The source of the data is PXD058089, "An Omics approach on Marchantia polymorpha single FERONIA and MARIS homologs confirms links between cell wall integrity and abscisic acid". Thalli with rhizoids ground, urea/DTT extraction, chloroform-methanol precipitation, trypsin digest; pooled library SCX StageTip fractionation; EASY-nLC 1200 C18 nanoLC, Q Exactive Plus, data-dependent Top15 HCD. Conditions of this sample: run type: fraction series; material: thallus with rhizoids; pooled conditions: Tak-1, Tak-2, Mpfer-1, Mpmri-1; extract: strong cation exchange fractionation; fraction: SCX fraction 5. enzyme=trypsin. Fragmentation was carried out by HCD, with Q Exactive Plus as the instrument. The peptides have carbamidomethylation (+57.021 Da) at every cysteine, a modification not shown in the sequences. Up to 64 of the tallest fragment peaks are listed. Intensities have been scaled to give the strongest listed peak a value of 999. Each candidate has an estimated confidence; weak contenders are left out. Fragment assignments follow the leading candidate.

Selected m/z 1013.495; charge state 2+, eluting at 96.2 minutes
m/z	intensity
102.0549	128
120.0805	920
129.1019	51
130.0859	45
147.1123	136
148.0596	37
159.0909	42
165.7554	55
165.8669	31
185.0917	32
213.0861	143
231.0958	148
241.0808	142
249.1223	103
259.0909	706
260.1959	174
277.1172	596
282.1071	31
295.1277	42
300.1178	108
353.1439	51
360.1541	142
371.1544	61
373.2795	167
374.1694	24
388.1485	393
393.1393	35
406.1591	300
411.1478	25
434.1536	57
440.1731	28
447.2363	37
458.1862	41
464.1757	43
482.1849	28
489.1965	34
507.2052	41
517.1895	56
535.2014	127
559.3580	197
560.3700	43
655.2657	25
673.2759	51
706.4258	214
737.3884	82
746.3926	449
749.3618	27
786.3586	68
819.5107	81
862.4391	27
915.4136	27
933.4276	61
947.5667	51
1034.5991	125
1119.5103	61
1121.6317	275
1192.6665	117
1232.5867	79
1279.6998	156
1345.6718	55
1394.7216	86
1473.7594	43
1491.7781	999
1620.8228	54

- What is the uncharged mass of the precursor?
  In daltons, 2024.975, from (m/z − 1.00728) × 2.

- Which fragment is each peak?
  147.11 -> y1 +K | 260.20 -> y2 +L | 373.28 -> y3 +L | 559.36 -> y4 +W | 706.43 -> y5 +F | 819.51 -> y6 +I | 947.57 -> y7 +Q | 1034.60 -> y8 +S | 1121.63 -> y9 +S | 1192.67 -> y10 +A | 1279.70 -> y11 +S | 1394.72 -> y12 +D | 1491.78 -> y13 +P | 746.39 -> y13 2+ | 1620.82 -> y14 +E | 259.09 -> b2 +EE | 406.16 -> b3 +F | 535.20 -> b4 +E | 129.10 -> y1-H2O | 130.09 -> y1-NH3 | 1473.76 -> y13-H2O | 737.39 -> y13-H2O 2+ | 241.08 -> b2-H2O | 388.15 -> b3-H2O | 517.19 -> b4-H2O | 102.05 -> a1 | 231.10 -> a2 | 507.21 -> a4 | 185.09 -> internal PD-CO | 213.09 -> internal PD | 249.12 -> internal EF-CO | 277.12 -> internal EF | 282.11 -> internal PDS-H2O | 300.12 -> internal PDS | 371.15 -> internal PDSA | 374.17 -> internal FEP | 447.24 -> internal IFW | 458.19 -> internal PDSAS | 489.20 -> internal FEPD | 120.08 -> imm. F | 159.09 -> imm. W

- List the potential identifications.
  EEFEPDSASSQIFWLLK
Certainty: 99%

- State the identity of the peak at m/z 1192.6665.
  m/z 1192.6665: y10, the last 10 residues (ASSQIFWLLK), charge 1+.